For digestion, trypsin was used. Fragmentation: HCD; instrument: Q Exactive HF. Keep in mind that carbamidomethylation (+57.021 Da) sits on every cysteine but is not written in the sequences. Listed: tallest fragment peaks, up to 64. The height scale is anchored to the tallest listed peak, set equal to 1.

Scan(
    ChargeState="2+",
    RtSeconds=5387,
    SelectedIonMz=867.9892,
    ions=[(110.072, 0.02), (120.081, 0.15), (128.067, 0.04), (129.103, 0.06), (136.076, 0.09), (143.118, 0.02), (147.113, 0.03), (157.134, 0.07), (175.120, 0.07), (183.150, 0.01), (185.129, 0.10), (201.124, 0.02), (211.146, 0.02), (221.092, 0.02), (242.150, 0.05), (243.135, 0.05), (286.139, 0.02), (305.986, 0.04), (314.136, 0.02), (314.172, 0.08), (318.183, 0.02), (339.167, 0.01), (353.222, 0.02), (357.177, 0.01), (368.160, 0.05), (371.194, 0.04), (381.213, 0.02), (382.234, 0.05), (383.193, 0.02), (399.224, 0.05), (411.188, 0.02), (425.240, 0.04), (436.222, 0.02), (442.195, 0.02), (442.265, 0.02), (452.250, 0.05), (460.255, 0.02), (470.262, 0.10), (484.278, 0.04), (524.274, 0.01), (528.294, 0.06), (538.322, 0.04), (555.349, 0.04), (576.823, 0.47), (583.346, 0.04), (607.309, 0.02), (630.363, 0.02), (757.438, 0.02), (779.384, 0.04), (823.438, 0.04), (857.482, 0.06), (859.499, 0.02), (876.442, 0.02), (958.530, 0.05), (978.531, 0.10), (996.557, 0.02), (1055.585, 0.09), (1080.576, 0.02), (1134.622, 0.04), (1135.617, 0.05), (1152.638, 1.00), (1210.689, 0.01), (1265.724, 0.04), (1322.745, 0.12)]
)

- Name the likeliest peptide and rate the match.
  - ALEVGLPPTGGLGIGIDR (prob. 0.99)

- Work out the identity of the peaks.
  157.134 (a2), 175.120 (y1), 183.150 (LP-CO internal), 185.129 (b2), 211.146 (LP internal), 243.135 (LE internal), 286.139 (EVG internal), 314.172 (b3), 399.224 (LEVG internal), 442.265 (a5), 452.250 (b5-H2O), 460.255 (y4), 470.262 (b5), 528.294 (y11(2+)), 555.349 (a6), 576.823 (y12(2+)), 583.346 (b6), 630.363 (y6), 857.482 (y9), 958.530 (y10), 1055.585 (y11), 1134.622 (y12-H2O), 1135.617 (y12-NH3), 1152.638 (y12), 1265.724 (y13), 1322.745 (y14)

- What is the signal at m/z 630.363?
  At m/z 630.363 the ion is y6, which denotes the last 6 residues (GIGIDR), charge 1+.

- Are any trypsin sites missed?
  No missed sites.

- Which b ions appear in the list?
  b2, b3, b5 and b6.